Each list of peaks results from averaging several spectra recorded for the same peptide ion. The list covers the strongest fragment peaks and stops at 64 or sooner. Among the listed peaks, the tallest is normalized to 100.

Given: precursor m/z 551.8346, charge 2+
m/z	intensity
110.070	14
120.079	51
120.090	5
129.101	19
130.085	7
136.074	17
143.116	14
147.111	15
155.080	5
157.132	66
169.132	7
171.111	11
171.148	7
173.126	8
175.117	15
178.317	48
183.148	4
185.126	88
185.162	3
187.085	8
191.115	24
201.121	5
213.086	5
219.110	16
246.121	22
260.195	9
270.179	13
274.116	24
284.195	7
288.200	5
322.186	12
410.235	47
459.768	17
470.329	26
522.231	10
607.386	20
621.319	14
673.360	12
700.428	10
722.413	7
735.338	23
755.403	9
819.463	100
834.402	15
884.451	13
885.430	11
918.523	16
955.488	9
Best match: AIVPDHPLLK (firm)
Theoretical neutral mass: 1101.6546 Da | Cleavages seen: 7 of 9 | Protein match: Exoribonuclease 2 (rnb, P30850) | Residues the ladder does not order: A1-I2, P7-L8
Fragment assignments: 147.111 = y1 | 260.195 = y2 | 470.329 = y4 | 607.386 = y5 | 722.413 = y6 | 819.463 = y7 | 410.235 = y7++ | 918.523 = y8 | 459.768 = y8++ | 185.126 = b2 | 284.195 = b3 | 129.101 = y1-H2O | 130.085 = y1-NH3 | 157.132 = a2 | 213.086 = int PD | 673.360 = int PDHPLL | 110.070 = imm H

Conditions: The sample comes from Escherichia coli. Ion dissociation was performed by HCD.